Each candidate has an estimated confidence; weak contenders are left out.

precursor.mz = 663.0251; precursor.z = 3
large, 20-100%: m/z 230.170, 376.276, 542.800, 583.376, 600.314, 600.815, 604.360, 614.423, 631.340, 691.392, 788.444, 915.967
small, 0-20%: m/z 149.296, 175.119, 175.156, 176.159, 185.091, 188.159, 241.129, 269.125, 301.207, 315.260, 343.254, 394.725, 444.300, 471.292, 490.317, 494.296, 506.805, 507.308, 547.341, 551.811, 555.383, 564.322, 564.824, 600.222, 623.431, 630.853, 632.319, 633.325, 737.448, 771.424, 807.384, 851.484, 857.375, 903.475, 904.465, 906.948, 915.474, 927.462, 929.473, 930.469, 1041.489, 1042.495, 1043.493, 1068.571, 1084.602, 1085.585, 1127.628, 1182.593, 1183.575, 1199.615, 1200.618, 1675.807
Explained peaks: 376.276 y1 | 490.317 y2 | 547.341 y3 | 604.360 y4 | 691.392 y5 | 788.444 y6 | 394.725 y6^2+ | 903.475 y7 | 343.254 b1 | 444.300 b2 | 1084.602 b8 | 542.800 b8^2+ | 1199.615 b9 | 600.314 b9^2+ | 771.424 y6-NH3 | 583.376 b3-NH3 | 737.448 b5-NH3 | 851.484 b6-NH3 | 1182.593 b9-NH3 | 315.260 a1 | 185.091 int PS | 269.125 int PGN | 600.222 int PGNTDD | 230.170 tag ion | 600.815 b9^2+ isotope | 1200.618 b9 isotope
Top hit: [+229.1629]-ITRPGNTDDPSGGNK[+229.1629]
Certainty: 99%
Intensity explained: 65%
Cleavages seen: 9 of 14
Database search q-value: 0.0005
Observed mass: 1986.053 Da

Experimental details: Species in the dataset: Homo sapiens and Mus musculus. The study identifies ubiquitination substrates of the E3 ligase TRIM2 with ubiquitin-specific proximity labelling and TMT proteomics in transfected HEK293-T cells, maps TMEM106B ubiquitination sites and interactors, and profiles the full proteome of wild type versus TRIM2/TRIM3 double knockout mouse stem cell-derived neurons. The sample: method: TMT isobaric labelling, high pH reversed-phase fractionation, nanoLC-MS/MS DDA; fraction: fraction 11. The protease here was trypsin. Fragmentation mode: HCD.